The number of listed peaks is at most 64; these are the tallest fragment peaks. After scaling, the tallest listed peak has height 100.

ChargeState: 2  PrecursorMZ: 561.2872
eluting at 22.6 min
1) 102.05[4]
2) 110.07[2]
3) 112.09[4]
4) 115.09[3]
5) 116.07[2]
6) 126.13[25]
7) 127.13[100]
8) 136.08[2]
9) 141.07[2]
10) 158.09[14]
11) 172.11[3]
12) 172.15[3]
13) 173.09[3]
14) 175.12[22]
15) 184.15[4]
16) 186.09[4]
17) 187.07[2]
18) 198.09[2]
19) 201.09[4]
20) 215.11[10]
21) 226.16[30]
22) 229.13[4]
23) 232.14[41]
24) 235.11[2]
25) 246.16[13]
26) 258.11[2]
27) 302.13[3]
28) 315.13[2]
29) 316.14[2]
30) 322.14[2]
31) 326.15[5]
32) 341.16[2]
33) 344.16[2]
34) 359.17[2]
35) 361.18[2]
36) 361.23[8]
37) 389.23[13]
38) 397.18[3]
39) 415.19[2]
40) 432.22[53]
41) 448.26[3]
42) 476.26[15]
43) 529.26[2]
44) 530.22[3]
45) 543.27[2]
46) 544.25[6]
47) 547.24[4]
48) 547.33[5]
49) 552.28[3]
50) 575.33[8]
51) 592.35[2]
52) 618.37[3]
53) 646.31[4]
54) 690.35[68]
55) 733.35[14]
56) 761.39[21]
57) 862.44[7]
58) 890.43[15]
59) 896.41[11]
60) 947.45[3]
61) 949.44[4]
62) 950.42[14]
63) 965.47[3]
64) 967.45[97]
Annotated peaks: [(175.12, "y1"), (232.14, "y2"), (361.18, "y3"), (432.22, "y4"), (547.24, "y5"), (646.31, "y6"), (733.35, "y7"), (896.41, "y8"), (389.23, "b3"), (476.26, "b4"), (575.33, "b5"), (690.35, "b6"), (761.39, "b7"), (890.43, "b8"), (947.45, "b9"), (158.09, "y1-NH3"), (215.11, "y2-NH3"), (344.16, "y3-NH3"), (415.19, "y4-NH3"), (530.22, "y5-NH3"), (552.28, "p-H2O++"), (173.09, "internal-AE-CO"), (187.07, "internal-DA"), (201.09, "internal-AE"), (258.11, "internal-AEG"), (302.13, "internal-SVD"), (102.05, "imm(E)"), (112.09, "imm(R-NH3)"), (136.08, "imm(Y)")]
Suggested sequence: PKYSVDAEGR (highly likely, 90%)
Modified residues: none
Precursor mass error: +7.6 ppm
Bond coverage: 8 of 9
Taxon: Actinosynnema pretiosum
Observed mass: 1120.560 Da
Residues whose order the peaks leave open: P1-K2

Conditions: Species: Actinosynnema pretiosum. Mycelial lysate incubated with probe, UV 365 nm crosslinking, click to biotin-azide, streptavidin enrichment, on-bead trypsin digestion, TMT 126 (dead-YNE) / 127 (QG-YNE) labelling; nanoLC PepMap C18, Orbitrap Fusion Lumos. The sample: strain: ATCC 31280; material: mycelium cell lysate; genotype: wild type; extract: photoaffinity probe pull-down, streptavidin enrichment; tmt mix: dead-YNE control probe (126) and QG-YNE AP-3 probe (127). Digestion was done with trypsin. For these measurements the instrument was Orbitrap Fusion Lumos and fragmentation was done by HCD.